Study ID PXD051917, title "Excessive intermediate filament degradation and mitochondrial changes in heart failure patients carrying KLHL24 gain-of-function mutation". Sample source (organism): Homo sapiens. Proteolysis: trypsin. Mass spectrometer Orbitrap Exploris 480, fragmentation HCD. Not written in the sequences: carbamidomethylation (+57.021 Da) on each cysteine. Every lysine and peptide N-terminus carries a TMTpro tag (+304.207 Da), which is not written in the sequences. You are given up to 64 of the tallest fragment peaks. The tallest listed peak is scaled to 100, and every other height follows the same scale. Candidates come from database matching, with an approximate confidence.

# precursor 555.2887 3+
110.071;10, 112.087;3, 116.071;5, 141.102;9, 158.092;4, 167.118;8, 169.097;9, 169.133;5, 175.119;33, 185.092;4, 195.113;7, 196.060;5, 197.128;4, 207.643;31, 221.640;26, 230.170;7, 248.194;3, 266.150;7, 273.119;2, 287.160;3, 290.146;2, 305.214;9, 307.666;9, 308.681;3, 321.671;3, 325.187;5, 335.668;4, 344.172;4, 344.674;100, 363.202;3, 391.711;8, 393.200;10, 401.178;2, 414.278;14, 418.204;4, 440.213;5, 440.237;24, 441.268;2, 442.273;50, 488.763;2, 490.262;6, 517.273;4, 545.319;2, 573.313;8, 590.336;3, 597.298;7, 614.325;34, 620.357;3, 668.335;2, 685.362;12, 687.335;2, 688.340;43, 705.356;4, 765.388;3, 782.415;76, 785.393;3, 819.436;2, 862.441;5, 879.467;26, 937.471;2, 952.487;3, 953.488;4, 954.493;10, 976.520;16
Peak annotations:
- 175.119: y1
- 290.146: y2
- 418.204: y3
- 517.273: y4
- 614.325: y5
- 307.666: y5++
- 685.362: y6
- 782.415: y7
- 391.711: y7++
- 879.467: y8
- 440.237: y8++
- 976.520: y9
- 488.763: y9++
- 442.273: b1
- 221.640: b1++
- 573.313: b2
- 287.160: b2++
- 688.340: b3
- 344.674: b3++
- 785.393: b4
- 393.200: b4++
- 158.092: y1-NH3
- 273.119: y2-NH3
- 401.178: y3-NH3
- 597.298: y5-NH3
- 668.335: y6-NH3
- 765.388: y7-NH3
- 862.441: y8-NH3
- 335.668: b3-H2O++
- 414.278: a1
- 545.319: a2
- 141.102: int(PA-CO)
- 167.118: int(PP-CO)
- 169.097: int(PA)
- 169.133: int(PV-CO)
- 195.113: int(PP)
- 197.128: int(PV)
- 266.150: int(PPA)
- 325.187: int(PVQ)
- 363.202: int(PPPA)
- 440.213: int(PVQD)
- 110.071: imm(H)
- 112.087: imm(R-NH3)
- 305.214: tag ion
Best candidate: HMDPPPAPVQDR (99%)
Theoretical neutral mass: 1662.8473 Da
Precursor mass error: -1.8 ppm
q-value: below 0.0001
Source protein: Microtubule-associated protein 1B (MAP1B, P46821)
Protein's organism: Homo sapiens
Measured neutral mass: 1662.844 Da